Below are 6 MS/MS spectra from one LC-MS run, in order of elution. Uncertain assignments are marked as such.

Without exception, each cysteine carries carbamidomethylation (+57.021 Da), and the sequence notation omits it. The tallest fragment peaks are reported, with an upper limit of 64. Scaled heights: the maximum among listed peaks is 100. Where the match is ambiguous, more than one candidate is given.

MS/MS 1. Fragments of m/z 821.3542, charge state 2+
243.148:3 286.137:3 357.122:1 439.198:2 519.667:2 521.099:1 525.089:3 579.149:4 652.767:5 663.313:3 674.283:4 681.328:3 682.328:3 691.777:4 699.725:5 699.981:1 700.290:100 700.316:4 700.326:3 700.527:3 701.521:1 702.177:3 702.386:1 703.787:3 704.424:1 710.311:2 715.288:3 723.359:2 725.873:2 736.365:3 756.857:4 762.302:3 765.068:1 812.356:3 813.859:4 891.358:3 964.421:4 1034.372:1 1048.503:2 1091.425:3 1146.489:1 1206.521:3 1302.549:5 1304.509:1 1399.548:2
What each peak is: 762.30 -> y(5) | 891.36 -> y(6) +E | 1399.55 -> y(11) | 700.29 -> y(11)²⁺ | 691.78 -> y(11)-NH3²⁺ | 812.36 -> parent-H2O²⁺
Peptide matches:
1. ELPPDQAEY(ph)CIAR	90%
Formula: C67H105N18O26PS; Calculated mass: 1640.6906 Da; Precursor mass error: +2.0 ppm; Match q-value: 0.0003; Order taken from the database: E1-L2, P3-A7, Y9-R13

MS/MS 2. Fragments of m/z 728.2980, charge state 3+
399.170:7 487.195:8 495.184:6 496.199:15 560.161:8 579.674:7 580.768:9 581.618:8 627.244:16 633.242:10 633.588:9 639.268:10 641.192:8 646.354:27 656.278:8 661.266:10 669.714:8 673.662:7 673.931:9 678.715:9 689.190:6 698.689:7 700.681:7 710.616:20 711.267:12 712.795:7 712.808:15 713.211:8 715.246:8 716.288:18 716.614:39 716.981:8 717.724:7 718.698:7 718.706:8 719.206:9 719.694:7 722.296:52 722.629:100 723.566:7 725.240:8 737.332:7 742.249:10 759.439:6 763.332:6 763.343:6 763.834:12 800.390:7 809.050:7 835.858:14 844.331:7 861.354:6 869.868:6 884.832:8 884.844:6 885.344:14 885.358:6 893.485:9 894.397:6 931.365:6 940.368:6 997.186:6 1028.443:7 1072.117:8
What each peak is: 861.35 -> y(6) | 639.27 -> y(10)²⁺ | 712.81 -> y(11)²⁺ +F | 763.33 -> y(12)²⁺ +T | 884.84 -> y(13)²⁺ +Y(ph) | 844.33 -> y(6)-NH3 | 487.20 -> y(7)-NH3²⁺ | 940.37 -> y(14)-NH3²⁺ | 641.19 -> b(5)-NH3 | 742.25 -> b(6)-NH3 | 722.30 -> parent-H2O³⁺ | 722.63 -> parent-NH3³⁺
Peptide matches:
1. QGTQY(ph)TFSSIEREEY(ph)GK	75%
2. QGTQY(ph)TFSS(ph)IEREEYGK	5%
3. QGTQY(ph)TFS(ph)SIEREEYGK	5%
4. another sequence or form	15%
These differ only in where the modification sits.

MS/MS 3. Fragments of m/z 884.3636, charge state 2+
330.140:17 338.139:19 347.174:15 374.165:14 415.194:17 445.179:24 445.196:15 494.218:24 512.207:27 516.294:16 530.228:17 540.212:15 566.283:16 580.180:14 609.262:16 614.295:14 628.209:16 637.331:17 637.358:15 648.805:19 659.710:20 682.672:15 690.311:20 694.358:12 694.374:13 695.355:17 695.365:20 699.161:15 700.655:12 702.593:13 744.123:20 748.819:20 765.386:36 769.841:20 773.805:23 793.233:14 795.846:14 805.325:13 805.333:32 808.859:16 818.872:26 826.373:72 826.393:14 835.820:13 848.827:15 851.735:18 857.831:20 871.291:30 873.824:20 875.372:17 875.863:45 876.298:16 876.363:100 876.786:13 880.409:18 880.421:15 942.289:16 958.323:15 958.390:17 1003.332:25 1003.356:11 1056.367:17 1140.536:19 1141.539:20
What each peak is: 566.28 -> y(4) | 637.33 -> y(5) +A | 694.36 -> y(6) +G | 765.39 -> y(7) +A | 880.42 -> y(8) +D | 1140.54 -> y(10) +PY | 805.33 -> y(14)²⁺ | 374.17 -> b(4) | 628.21 -> b(6) +SS(ph) | 1003.33 -> b(9) +PYD | 648.81 -> y(12)-H3PO4²⁺ | 530.23 -> b(6)-H3PO4 | 871.29 -> b(8)-NH3 | 1056.37 -> b(10)-H2O | 875.37 -> parent-H2O²⁺ | 875.86 -> parent-NH3²⁺ | 1141.54 -> y(10)+i
Peptide matches:
1. GTNTSS(ph)PYDAGADYLR	75%
2. GTNTS(ph)SPYDAGADYLR	20%
These differ only in where the modification sits.

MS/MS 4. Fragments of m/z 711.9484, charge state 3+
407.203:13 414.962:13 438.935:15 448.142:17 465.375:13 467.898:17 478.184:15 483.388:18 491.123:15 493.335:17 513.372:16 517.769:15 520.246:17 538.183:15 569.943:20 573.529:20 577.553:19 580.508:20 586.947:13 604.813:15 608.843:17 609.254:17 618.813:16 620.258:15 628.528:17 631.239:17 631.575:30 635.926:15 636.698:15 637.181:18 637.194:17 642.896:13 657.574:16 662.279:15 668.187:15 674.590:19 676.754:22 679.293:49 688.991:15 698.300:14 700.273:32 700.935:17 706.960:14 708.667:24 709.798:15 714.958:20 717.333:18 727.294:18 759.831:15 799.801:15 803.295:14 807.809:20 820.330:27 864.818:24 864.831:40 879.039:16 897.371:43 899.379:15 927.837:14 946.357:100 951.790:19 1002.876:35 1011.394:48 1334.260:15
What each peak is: 820.33 -> y(6) | 807.81 -> y(12)²⁺ | 864.83 -> y(13)²⁺ +N | 946.36 -> y(14)²⁺ +Y | 520.25 -> b(4) | 803.30 -> y(6)-NH3 | 620.26 -> y(10)-H3PO4²⁺ | 897.37 -> y(14)-H3PO4²⁺ | 927.84 -> b(14)-H2O²⁺ | 679.29 -> parent-H3PO4³⁺
Peptide matches:
1. LEYNYNS(ph)HNVY(ph)IMADK	50%
2. LEYNY(ph)NSHNVY(ph)IMADK	40%
These differ only in where the modification sits.

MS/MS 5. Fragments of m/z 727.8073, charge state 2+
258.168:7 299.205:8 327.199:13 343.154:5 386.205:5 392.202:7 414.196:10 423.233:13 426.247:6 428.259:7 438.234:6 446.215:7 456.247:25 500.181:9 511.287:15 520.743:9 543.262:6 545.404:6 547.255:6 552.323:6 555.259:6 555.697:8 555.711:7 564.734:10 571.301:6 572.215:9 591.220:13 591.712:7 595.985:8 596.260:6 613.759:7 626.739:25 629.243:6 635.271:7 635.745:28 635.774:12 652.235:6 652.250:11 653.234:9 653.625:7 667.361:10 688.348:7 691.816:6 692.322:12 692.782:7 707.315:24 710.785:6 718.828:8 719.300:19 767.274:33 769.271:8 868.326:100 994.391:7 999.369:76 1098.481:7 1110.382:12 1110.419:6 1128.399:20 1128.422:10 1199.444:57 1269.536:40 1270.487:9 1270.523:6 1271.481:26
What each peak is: 652.25 -> y(4) | 767.27 -> y(5) +D | 868.33 -> y(6) +T | 999.37 -> y(7) +M | 500.18 -> y(7)²⁺ | 1128.40 -> y(8) +E | 1199.44 -> y(9) +A | 1270.49 -> y(10) +A | 635.75 -> y(10)²⁺ | 327.20 -> b(4) | 456.25 -> b(5) +E | 1110.38 -> y(8)-H2O | 555.70 -> y(8)-H2O²⁺ | 591.22 -> y(9)-H2O²⁺ | 591.71 -> y(9)-NH3²⁺ | 626.74 -> y(10)-H2O²⁺ | 438.23 -> b(5)-H2O | 719.30 -> parent-NH3²⁺
Peptide matches:
1. ALAAEMTDY(ph)FSR	99%
Formula: C60H92N15O23PS; Calculated mass: 1453.5949 Da; Precursor mass error: +3.5 ppm; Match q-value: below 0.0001; Order taken from the database: A1-L2, Y9-R12
Apparently also in the isolation window: AIGDGEDEMLFTR/2 at m/z 727.33, with 414.20 -> b(5) | 423.23 -> y(3) | 667.36 -> y(5) | 1269.54 -> y(11)

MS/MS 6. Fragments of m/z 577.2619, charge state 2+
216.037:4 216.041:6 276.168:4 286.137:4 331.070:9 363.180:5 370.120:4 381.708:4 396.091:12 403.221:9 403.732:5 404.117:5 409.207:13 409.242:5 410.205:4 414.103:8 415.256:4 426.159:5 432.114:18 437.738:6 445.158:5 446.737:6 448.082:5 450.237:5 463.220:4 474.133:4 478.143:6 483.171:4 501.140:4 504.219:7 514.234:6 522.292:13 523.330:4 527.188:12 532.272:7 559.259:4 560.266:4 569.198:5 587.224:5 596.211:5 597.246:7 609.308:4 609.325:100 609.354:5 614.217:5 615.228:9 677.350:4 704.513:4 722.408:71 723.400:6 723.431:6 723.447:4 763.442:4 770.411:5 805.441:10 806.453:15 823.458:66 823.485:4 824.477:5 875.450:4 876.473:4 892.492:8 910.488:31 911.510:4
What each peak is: 409.21 -> y(3) +FDK | 522.29 -> y(4) +L | 609.33 -> y(5) +S | 722.41 -> y(6) +L | 823.46 -> y(7) +T | 910.49 -> y(8) +S | 331.07 -> b(2) +Y(ph)S | 432.11 -> b(3) +T | 805.44 -> y(7)-H2O | 414.10 -> b(3)-H2O | 527.19 -> b(4)-H2O | 614.22 -> b(5)-H2O | 216.04 -> a(1) | 404.12 -> a(3) | 415.26 -> int. TLSL | 463.22 -> int. SLFD
Peptide matches:
1. Y(ph)STLSLFDK	99%
Formula: C50H77N10O19P; Calculated mass: 1152.5104 Da; Precursor mass error: -1.0 ppm; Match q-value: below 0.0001; Order taken from the database: F7-K9

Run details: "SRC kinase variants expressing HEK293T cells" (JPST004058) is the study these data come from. The sample was prepared from Homo sapiens. Sample conditions: strain: HEK293T; material: cell lysate; extract: TiO2 phosphopeptide enrichment. Protease: trypsin.